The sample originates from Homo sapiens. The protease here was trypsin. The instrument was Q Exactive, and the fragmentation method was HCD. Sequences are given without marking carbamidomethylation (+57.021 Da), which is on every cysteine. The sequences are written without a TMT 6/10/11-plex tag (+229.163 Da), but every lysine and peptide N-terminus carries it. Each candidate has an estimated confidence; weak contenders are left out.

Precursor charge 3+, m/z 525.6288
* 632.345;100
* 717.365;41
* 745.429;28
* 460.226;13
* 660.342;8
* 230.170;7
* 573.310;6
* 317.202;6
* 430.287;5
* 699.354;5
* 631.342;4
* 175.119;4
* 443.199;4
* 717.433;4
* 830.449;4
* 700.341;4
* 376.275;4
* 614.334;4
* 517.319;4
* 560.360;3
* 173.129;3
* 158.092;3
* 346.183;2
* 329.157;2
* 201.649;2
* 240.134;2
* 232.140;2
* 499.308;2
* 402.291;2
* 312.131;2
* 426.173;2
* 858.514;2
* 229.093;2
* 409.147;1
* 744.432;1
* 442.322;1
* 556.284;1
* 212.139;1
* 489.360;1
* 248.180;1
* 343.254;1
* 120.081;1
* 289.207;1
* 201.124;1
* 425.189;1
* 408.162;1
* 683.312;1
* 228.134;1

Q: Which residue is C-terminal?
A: Arginine (R)

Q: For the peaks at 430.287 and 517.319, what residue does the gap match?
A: For a gap of 87.032, the match is serine (S), with residue mass 87.032.

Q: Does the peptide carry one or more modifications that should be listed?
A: No, there is none to report.

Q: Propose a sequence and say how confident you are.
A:
1. SISDLIGSLNNGR	high

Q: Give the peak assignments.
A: y1 175.119, y2 232.140, y3 346.183, y4 460.226, y5 573.310, y6 660.342, y7 717.365, y8 830.449, b1 317.202, b2 430.287, b3 517.319, b4 632.345, b5 745.429, b6 858.514, y1-NH3 158.092, y3-NH3 329.157, y4-NH3 443.199, y5-NH3 556.284, y7-H2O 699.354, y7-NH3 700.341, b3-H2O 499.308, b4-H2O 614.334, a1 289.207, a2 402.291, a5 717.433, int IS-CO 173.129, int IS 201.124, int LN 228.134, int NN 229.093, tag ion 230.170

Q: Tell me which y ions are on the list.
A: y1, y2, y3, y4, y5, y6, y7 and y8.

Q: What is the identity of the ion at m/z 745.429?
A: For m/z 745.429, the assignment is b5: the first 5 residues (SISDL), charge 1+.